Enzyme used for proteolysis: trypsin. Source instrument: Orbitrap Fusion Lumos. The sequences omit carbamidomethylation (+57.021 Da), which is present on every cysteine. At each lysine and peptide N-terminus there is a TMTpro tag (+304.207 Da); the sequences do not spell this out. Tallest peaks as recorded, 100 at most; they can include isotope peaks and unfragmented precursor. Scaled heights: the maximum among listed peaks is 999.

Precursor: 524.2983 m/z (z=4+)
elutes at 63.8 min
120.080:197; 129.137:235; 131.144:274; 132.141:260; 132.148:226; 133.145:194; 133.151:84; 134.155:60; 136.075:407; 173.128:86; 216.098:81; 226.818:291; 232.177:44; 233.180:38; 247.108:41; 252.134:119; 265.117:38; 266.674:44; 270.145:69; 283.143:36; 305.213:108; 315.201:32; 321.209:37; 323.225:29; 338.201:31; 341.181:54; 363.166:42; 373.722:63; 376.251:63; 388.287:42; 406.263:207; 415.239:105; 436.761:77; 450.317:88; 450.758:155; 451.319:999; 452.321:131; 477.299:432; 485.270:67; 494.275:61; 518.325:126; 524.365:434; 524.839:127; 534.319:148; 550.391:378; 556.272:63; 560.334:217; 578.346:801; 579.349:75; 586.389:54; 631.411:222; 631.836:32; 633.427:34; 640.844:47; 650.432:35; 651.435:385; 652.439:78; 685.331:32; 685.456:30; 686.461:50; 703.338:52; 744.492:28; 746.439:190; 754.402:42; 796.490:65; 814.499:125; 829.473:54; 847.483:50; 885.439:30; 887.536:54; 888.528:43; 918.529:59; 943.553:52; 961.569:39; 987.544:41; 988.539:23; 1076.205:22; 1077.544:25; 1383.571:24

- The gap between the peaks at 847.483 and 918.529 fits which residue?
  A gap of 71.046 fits alanine (A), residue mass 71.037.

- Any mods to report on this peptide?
  No, none.

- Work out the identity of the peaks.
  451.319	y1
578.346	b3
477.299	b2
136.075	imm(Y)
651.435	y3
550.391	y2
131.144	reporter ion
132.141	reporter ion
129.137	reporter ion
132.148	reporter ion
560.334	b3-H2O
406.263	b1
120.080	imm(F)
133.145	reporter ion
746.439	b5
452.321	y1 iso1
814.499	y4
252.134	internal ATP-H2O
305.213	whole tag
133.151	reporter ion
216.098	internal SQ
652.439	y3 iso1
579.349	b3 iso1
270.145	internal ATP
796.490	y4-H2O
556.272	internal PATASQ
134.155	reporter ion
918.529	b7
341.181	internal ATPA
829.473	b6-H2O
943.553	y5-H2O
847.483	b6
363.166	internal SQF
247.108	internal YT-H2O
987.544	b8-H2O
961.569	y5
265.117	internal YT
633.427	y3-H2O
988.539	b8-H2O iso1

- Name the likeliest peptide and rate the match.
  1) TATPATASQFYTVK, 0.99

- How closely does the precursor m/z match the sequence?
  theoretical_mz=524.2986; error=-0.6 ppm.